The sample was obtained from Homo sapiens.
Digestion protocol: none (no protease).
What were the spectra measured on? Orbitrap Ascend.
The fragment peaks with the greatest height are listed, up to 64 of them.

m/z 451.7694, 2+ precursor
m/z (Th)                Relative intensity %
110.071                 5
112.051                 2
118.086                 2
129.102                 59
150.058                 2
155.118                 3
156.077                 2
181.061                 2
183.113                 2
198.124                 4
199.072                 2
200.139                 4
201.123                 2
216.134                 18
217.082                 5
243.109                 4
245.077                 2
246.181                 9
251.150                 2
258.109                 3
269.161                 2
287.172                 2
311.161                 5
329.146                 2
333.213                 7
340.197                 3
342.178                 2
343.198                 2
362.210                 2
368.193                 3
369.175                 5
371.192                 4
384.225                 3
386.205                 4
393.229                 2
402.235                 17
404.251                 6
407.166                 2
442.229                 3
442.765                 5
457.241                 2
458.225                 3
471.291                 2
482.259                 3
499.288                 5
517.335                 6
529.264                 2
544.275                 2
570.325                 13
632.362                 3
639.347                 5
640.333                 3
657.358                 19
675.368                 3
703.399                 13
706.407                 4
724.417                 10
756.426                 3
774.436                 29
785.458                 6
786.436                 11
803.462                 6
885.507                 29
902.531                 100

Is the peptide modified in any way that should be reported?
No, none to report.

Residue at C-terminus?
Valine, V.

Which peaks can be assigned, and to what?
118.086 y1 +V, 246.181 y2 +K, 333.213 y3 +S, 404.251 y4 +A, 517.335 y5 +I, 632.362 y6 +D, 703.399 y7 +A, 774.436 y8 +A, 200.139 b2 +KA, 386.205 b4 +AD, 499.288 b5 +I, 570.325 b6 +A, 657.358 b7 +S, 785.458 b8 +K, 393.229 b8 2+, 343.198 y7-H2O 2+, 756.426 y8-H2O, 183.113 b2-NH3, 368.193 b4-H2O, 369.175 b4-NH3, 482.259 b5-NH3, 639.347 b7-H2O, 640.333 b7-NH3, 384.225 b8-H2O 2+, 471.291 a5, 442.765 parent-H2O 2+, 902.531 parent, 258.109 int AAD, 269.161 int ASK-H2O, 287.172 int ASK, 371.192 int AADI

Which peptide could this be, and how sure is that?
KAADIASKV (secure)

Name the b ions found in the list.
b2, b4, b5, b6, b7 and b8.

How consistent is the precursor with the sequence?
Using the theoretical m/z of 451.7689, one obtains an error of +1.1 ppm.